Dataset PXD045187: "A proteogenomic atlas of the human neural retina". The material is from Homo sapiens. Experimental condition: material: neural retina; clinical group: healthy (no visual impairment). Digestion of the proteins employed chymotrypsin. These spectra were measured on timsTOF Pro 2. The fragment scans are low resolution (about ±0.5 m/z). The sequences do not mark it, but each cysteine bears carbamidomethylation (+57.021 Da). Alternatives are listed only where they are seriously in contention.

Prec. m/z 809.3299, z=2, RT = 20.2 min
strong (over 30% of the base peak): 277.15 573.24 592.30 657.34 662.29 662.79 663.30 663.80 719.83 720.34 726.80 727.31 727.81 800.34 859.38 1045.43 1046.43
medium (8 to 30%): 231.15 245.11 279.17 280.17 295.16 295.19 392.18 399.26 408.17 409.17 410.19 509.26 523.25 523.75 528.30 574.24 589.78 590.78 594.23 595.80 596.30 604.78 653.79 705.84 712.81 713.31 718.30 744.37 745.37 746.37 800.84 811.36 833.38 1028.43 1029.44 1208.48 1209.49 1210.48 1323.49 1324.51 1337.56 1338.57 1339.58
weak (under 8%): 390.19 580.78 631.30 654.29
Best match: IEREESDGEYDEF, secure, 99%
Modifications: none
Chemical formula: C68H96N16O30
Intensity explained: 47%
Protein match: Zinc finger Ran-binding domain-containing protein 2 (ZRANB2, O95218)
Location: 115-127
Protein's organism: Homo sapiens
Order not shown by the fragments: I1-R3, G8-E9
Peak assignments: 277.15 = y2-H2O | 295.16 = y2 | 392.18 = y3-H2O | 399.26 = b3 | 410.19 = y3 | 523.25 = b9 2+ | 528.30 = b4 | 573.24 = y4 | 574.24 = y4 M+1 | 604.78 = b10 2+ | 657.34 = b5 | 662.29 = b11 2+ | 726.80 = b12 2+ | 744.37 = b6 | 745.37 = b6 M+1 | 800.34 = p-H2O 2+ | 859.38 = b7 | 1028.43 = b9-NH3 | 1029.44 = b9-NH3 M+1 | 1045.43 = b9 | 1046.43 = b9 M+1 | 1208.48 = b10 | 1209.49 = b10 M+1 | 1323.49 = b11